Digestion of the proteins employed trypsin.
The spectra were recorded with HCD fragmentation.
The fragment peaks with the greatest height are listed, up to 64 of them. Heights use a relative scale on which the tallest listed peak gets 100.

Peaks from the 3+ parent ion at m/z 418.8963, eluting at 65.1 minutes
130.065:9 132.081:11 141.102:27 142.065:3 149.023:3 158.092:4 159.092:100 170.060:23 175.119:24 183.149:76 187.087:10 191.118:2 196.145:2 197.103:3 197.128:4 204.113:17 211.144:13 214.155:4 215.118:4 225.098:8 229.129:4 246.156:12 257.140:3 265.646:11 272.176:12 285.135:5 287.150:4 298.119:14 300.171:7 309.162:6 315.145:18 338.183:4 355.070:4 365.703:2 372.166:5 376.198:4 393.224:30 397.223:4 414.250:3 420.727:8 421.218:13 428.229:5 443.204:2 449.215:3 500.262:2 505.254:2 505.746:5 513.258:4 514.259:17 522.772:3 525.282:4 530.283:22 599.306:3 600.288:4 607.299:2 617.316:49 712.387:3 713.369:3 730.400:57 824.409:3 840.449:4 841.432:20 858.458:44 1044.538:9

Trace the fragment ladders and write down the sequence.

Precursor (3+) at m/z 418.8963: neutral mass 1253.667 Da.

y ions, from the C-terminus, starting at water plus a proton (19.018):
y1 175.119: +156.101 = R
y2 246.156: +71.037 = A
y3 393.224: +147.068 = F
y4 530.283: +137.059 = H
y5 617.316: +87.033 = S
y6 730.400: +113.084 = L/I
y7 858.458: +128.058 = Q
y8 1044.538: +186.080 = W
Final y -> MH+: 210.14 = tentatively L/I + P, order unknown

b series, N-terminal end first, starting from the mass of a proton (1.007):
b2 211.144: +210.137 = tentatively L/I + P, order unknown
b3 397.223: +186.079 = W
b4 525.282: +128.059 = Q

The steps fix (210.137 Da)WQLSHFAR, where a mass stands for residues that they leave open. L is written for L/I.

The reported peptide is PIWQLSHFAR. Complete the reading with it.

210.137 Da is PI, whose residues add up to 210.137.
Whole peptide: calculated 1253.667 Da, measured 1253.667.

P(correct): 0.99
Assigned peaks: 158.092 y1-NH3 | 159.092 immonium W | 175.119 y1 | 183.149 a2 | 197.103 internal SH-CO | 211.144 b2 | 225.098 internal SH | 229.129 y2-NH3 | 246.156 y2 | 257.140 internal HF-CO | 265.646 y4^2+ | 272.176 internal IW-CO | 285.135 internal HF | 287.150 internal WQ-CO | 300.171 internal IW | 309.162 y5^2+ | 315.145 internal WQ | 338.183 internal LSH | 365.703 y6^2+ | 372.166 internal SHF | 376.198 y3-NH3 | 393.224 y3 | 397.223 b3 | 420.727 y7-H2O^2+ | 421.218 y7-NH3^2+ | 428.229 internal IWQ | 443.204 internal SHFA | 513.258 y4-NH3 | 514.259 y8-NH3^2+ | 522.772 y8^2+ | 525.282 b4 | 530.283 y4 | 599.306 y5-H2O | 600.288 y5-NH3 | 617.316 y5 | 712.387 y6-H2O | 713.369 y6-NH3 | 730.400 y6 | 840.449 y7-H2O | 841.432 y7-NH3 | 858.458 y7 | 1044.538 y8